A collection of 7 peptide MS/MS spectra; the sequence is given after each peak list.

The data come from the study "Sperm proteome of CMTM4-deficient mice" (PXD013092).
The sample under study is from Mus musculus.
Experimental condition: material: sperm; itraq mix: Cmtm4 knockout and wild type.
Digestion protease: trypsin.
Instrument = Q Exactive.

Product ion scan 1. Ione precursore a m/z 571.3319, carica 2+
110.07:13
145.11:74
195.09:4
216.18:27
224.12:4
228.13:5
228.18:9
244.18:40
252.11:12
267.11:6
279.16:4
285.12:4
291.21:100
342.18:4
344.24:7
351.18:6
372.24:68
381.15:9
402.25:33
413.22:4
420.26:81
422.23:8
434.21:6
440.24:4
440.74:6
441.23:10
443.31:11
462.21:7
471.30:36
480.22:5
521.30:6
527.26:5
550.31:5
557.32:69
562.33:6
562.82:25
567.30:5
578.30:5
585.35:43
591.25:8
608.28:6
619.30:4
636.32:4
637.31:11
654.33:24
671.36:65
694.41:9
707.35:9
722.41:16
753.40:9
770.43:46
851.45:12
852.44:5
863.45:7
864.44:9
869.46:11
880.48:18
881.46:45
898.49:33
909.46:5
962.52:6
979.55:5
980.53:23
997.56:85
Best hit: (itraq4)-VQVNHEK(itraq4) (99%)
Calculated monoisotopic mass: 1140.6495 Da; Explained intensity: 78%; Source protein: Hexokinase-1 (Hk1, P17710)
Peak assignments: 291.21 (y1), 420.26 (y2), 557.32 (y3), 671.36 (y4), 770.43 (y5), 898.49 (y6), 244.18 (b1), 372.24 (b2), 471.30 (b3), 585.35 (b4), 722.41 (b5), 851.45 (b6), 402.25 (y2-H2O), 654.33 (y4-NH3), 753.40 (y5-NH3), 880.48 (y6-H2O), 881.46 (y6-NH3), 440.74 (y6-H2O++), 441.23 (y6-NH3++), 216.18 (a1), 344.24 (a2), 443.31 (a3), 694.41 (a5), 562.33 (precursor-H2O++), 562.82 (precursor-NH3++), 224.12 (int. NH-CO), 228.13 (int. QV), 252.11 (int. NH), 267.11 (int. HE), 342.18 (int. QVN), 351.18 (int. VNH), 381.15 (int. NHE), 480.22 (int. VNHE), 110.07 (imm. H), 145.11 (cleaved tag)

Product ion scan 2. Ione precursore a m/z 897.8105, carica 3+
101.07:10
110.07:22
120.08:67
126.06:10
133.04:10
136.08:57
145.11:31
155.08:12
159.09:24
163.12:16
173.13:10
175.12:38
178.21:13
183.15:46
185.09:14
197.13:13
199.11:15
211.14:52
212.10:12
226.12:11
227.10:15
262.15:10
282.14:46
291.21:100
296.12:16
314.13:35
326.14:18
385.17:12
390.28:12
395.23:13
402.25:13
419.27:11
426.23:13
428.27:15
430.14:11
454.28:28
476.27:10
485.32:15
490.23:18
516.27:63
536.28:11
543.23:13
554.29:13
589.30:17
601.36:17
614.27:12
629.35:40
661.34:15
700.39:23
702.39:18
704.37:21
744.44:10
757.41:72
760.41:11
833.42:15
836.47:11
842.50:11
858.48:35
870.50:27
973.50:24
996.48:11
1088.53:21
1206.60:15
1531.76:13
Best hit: (ac)-AAPLVPLSQQIPGGNPLYESYYK(itraq4) (90%)
Calculated monoisotopic mass: 2690.4078 Da; Explained intensity: 32%; Source protein: Epidermal growth factor receptor substrate 15-like 1 (Eps15l1, Q60902)
Peak assignments: 291.21 (y1), 454.28 (y2), 704.37 (y4), 833.42 (y5), 996.48 (y6), 1206.60 (y8), 1531.76 (y12), 185.09 (b2), 282.14 (b3), 395.23 (b4), 490.23 (y6-NH3++), 212.10 (int. PGG), 326.14 (int. PGGN), 426.23 (int. PLSQ), 536.28 (int. PGGNPL), 554.29 (int. PLSQQ), 101.07 (imm. Q), 136.08 (imm. Y), 145.11 (cleaved tag)

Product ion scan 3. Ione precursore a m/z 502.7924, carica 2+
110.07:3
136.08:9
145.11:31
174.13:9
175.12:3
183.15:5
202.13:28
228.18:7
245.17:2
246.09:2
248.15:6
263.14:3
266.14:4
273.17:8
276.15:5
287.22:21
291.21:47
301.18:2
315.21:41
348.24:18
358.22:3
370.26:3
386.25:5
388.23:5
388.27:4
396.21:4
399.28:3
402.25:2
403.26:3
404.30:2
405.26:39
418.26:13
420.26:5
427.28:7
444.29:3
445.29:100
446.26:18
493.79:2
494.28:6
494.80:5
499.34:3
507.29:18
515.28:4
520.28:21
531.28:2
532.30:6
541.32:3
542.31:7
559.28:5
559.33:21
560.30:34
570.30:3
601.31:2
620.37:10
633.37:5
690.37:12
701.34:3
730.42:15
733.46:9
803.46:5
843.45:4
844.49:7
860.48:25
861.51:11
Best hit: (itraq4)-GLMNPGK(itraq4) (99%)
Calculated monoisotopic mass: 1003.5728 Da; Explained intensity: 60%; Source protein: Probable D-lactate dehydrogenase, mitochondrial (Ldhd, Q7TNG8)
Peak assignments: 291.21 (y1), 348.24 (y2), 445.29 (y3), 559.33 (y4), 690.37 (y5), 803.46 (y6), 202.13 (b1), 315.21 (b2), 446.26 (b3), 560.30 (b4), 427.28 (y3-H2O), 541.32 (y4-H2O), 542.31 (y4-NH3), 174.13 (a1), 287.22 (a2), 418.26 (a3), 532.30 (a4), 493.79 (precursor-H2O++), 494.28 (precursor-NH3++), 246.09 (int. MN), 145.11 (cleaved tag)

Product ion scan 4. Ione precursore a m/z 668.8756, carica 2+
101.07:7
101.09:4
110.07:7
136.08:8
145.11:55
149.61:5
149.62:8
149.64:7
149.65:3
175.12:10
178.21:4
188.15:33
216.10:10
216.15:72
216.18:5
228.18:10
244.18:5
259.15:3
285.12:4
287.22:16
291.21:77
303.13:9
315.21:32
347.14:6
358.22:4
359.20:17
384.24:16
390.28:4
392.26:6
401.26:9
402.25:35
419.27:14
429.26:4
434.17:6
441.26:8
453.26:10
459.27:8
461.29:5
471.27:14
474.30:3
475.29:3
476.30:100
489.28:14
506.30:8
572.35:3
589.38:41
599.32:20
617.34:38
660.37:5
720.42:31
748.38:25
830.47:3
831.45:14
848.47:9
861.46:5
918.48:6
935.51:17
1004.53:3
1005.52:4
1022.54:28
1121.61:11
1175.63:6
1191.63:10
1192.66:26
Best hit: (itraq4)-AVSSQMIGQK(itraq4) (99%)
Calculated monoisotopic mass: 1335.7424 Da; Explained intensity: 81%; Source protein: Succinate--CoA ligase [ADP-forming] subunit beta, mitochondrial (Sucla2, Q9Z2I9)
Peak assignments: 291.21 (y1), 419.27 (y2), 476.30 (y3), 589.38 (y4), 720.42 (y5), 848.47 (y6), 935.51 (y7), 1022.54 (y8), 1121.61 (y9), 216.15 (b1), 315.21 (b2), 402.25 (b3), 489.28 (b4), 617.34 (b5), 748.38 (b6), 861.46 (b7), 918.48 (b8), 401.26 (y2-H2O), 459.27 (y3-NH3), 572.35 (y4-NH3), 831.45 (y6-NH3), 1004.53 (y8-H2O), 1005.52 (y8-NH3), 384.24 (b3-H2O), 471.27 (b4-H2O), 599.32 (b5-H2O), 188.15 (a1), 287.22 (a2), 461.29 (a4), 660.37 (precursor-NH3++), 216.10 (int. SQ), 285.12 (int. SSQ-H2O), 303.13 (int. SSQ), 347.14 (int. SQM), 434.17 (int. SSQM), 101.07 (imm. Q), 145.11 (cleaved tag)

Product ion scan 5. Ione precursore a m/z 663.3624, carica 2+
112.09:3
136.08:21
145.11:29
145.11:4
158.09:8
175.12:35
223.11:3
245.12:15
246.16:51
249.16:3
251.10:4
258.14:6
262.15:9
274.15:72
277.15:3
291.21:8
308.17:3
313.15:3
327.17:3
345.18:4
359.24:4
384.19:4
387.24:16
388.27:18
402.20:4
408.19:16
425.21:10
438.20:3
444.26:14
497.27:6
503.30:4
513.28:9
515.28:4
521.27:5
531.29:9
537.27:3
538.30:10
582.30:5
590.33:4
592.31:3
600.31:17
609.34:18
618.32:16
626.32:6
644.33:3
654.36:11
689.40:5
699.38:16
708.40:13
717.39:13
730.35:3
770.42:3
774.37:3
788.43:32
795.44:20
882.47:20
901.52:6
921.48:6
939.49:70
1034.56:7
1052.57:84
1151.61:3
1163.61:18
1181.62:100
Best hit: (itraq4)-ELGSSVALYSR (99%)
Calculated monoisotopic mass: 1324.7109 Da; Explained intensity: 78%; Source protein: Heat shock protein 75 kDa, mitochondrial (Trap1, Q9CQN1)
Peak assignments: 175.12 (y1), 262.15 (y2), 425.21 (y3), 538.30 (y4), 609.34 (y5), 708.40 (y6), 795.44 (y7), 882.47 (y8), 939.49 (y9), 1052.57 (y10), 274.15 (b1), 387.24 (b2), 444.26 (b3), 531.29 (b4), 618.32 (b5), 717.39 (b6), 788.43 (b7), 901.52 (b8), 1151.61 (b10), 158.09 (y1-NH3), 245.12 (y2-NH3), 408.19 (y3-NH3), 521.27 (y4-NH3), 592.31 (y5-NH3), 921.48 (y9-H2O), 1034.56 (y10-H2O), 513.28 (b4-H2O), 600.31 (b5-H2O), 699.38 (b6-H2O), 770.42 (b7-H2O), 246.16 (a1), 359.24 (a2), 503.30 (a4), 590.33 (a5), 689.40 (a6), 654.36 (precursor-H2O++), 223.11 (int. YS-CO), 249.16 (int. LY-CO), 251.10 (int. YS), 258.14 (int. LGS), 277.15 (int. LY), 345.18 (int. LGSS), 112.09 (imm. R-NH3), 136.08 (imm. Y), 145.11 (cleaved tag)

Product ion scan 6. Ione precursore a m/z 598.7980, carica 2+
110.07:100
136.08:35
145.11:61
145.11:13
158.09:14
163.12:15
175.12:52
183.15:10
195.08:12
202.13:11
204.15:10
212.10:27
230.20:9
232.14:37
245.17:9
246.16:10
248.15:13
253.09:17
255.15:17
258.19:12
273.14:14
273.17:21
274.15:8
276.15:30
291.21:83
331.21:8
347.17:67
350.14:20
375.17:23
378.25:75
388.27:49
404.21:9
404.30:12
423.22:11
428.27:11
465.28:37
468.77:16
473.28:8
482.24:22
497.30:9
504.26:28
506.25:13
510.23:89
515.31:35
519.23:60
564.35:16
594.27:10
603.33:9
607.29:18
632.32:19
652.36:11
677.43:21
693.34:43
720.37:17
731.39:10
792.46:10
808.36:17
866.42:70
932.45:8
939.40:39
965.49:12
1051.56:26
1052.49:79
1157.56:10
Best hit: (itraq4)-LMDVC(cam)ATSR (99%)
Calculated monoisotopic mass: 1195.5811 Da; Explained intensity: 21%; Source protein: Cyclin-dependent kinase 4 (Cdk4, P30285)
Peak assignments: 175.12 (y1), 594.27 (y5), 693.34 (y6), 347.17 (y6++), 808.36 (y7), 939.40 (y8), 258.19 (b1), 504.26 (b3), 603.33 (b4), 158.09 (y1-NH3), 230.20 (a1), 145.11 (cleaved tag)

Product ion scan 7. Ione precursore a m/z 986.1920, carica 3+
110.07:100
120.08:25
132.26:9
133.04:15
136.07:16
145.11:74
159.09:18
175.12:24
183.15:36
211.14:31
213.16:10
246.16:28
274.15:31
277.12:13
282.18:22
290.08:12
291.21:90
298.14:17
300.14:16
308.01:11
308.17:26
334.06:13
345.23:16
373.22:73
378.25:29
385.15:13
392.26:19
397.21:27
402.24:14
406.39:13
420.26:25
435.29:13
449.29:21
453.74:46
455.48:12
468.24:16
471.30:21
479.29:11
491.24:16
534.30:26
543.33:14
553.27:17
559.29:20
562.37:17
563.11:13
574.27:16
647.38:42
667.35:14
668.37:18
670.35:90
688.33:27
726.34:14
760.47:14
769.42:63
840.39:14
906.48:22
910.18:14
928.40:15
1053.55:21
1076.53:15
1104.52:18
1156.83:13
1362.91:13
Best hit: (itraq4)-EVPAEVHFPIAADFEESAILINEK(itraq4) (90%)
Calculated monoisotopic mass: 2955.5473 Da; Explained intensity: 61%; Source protein: Fibrous sheath CABYR-binding protein (Fscb, A1EGX6)
Peak assignments: 291.21 (y1), 420.26 (y2), 534.30 (y3), 647.38 (y4), 760.47 (y5), 274.15 (b1), 373.22 (b2), 670.35 (b5), 769.42 (b6), 906.48 (b7), 453.74 (b7++), 1053.55 (b8), 402.24 (y2-H2O), 246.16 (a1), 345.23 (a2), 183.15 (int. PI-CO), 211.14 (int. PI), 277.12 (int. FE), 282.18 (int. PIA), 298.14 (int. PAE), 397.21 (int. VPAE), 468.24 (int. PIAAD), 110.07 (imm. H), 120.08 (imm. F), 145.11 (cleaved tag)